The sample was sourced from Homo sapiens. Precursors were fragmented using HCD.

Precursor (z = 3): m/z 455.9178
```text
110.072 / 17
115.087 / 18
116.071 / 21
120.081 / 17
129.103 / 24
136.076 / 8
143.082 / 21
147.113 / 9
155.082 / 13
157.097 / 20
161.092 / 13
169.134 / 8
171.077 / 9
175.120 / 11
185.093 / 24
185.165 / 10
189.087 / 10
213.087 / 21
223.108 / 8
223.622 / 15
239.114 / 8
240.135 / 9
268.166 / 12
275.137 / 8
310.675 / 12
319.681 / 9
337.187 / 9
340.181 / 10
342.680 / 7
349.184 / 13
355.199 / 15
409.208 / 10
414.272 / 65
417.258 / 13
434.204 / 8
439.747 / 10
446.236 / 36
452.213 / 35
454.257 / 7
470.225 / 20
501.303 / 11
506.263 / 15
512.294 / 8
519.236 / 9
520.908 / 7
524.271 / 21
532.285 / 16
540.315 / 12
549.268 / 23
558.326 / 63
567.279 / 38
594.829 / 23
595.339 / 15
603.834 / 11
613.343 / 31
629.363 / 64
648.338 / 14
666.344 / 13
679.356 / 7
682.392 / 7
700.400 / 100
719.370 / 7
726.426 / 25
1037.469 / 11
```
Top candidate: EKPDPVAAGSPGLK
Confidence: 0.99
Modified residues: none; Mass error: +1.2 ppm; Explained intensity: 59%; Bonds covered: 9 of 13; Residues the ladder does not order: E1-P3, P11-L13
Peak labels:
- 700.400: y8
- 414.272: y4
- 629.363: y7
- 558.326: y6
- 567.279: b5
- 452.213: b4-H2O
- 185.093: SP internal
- 129.103: y1-H2O
- 549.268: b5-H2O
- 213.087: PD internal
- 143.082: AA internal
- 157.097: SP-CO internal
- 470.225: b4
- 115.087: AA-CO internal
- 355.199: b3
- 648.338: b6-H2O
- 155.082: PG internal
- 666.344: b6
- 540.315: y6-H2O
- 268.166: PVA internal
- 501.303: y5
- 409.208: PDPV internal
- 147.113: y1
- 337.187: b3-H2O
- 240.135: b2-H2O
- 275.137: b5-H2O++
- 682.392: y8-H2O
- 719.370: b7-H2O